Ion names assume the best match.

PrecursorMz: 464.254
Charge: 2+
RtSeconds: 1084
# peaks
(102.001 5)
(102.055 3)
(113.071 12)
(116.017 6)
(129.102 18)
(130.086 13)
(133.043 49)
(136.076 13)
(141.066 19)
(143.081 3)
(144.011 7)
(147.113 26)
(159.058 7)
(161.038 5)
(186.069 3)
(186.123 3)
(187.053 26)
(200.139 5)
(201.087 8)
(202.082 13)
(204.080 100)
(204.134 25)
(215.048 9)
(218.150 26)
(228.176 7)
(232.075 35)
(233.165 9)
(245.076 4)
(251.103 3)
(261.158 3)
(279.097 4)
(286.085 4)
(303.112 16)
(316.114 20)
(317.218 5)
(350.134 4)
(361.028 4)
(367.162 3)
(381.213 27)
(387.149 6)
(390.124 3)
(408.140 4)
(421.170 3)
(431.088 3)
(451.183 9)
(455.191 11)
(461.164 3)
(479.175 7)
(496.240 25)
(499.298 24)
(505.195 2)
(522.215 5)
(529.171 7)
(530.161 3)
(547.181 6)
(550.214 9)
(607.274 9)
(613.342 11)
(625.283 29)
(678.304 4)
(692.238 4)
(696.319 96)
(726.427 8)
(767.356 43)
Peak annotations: 202.082 [b2], 499.298 [y4], 613.342 [y5], 726.427 [y6]
Sequence: SNLNPNLR [probable, 90%]
Bond coverage: 3 of 7 | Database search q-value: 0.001 | Protein match: Transcobalamin-2 (TCN2, A0A9L0TR27) | Position in protein: 419-426 | Observed mass: 926.493 Da | Residues whose order the peaks leave open: S1-N2, P5-R8

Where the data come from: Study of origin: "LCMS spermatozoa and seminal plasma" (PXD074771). This one is from Equus caballus. The sample: material: spermatozoa (semen pellet). The protease here was trypsin. How were the spectra acquired? On Q Exactive HF, using HCD.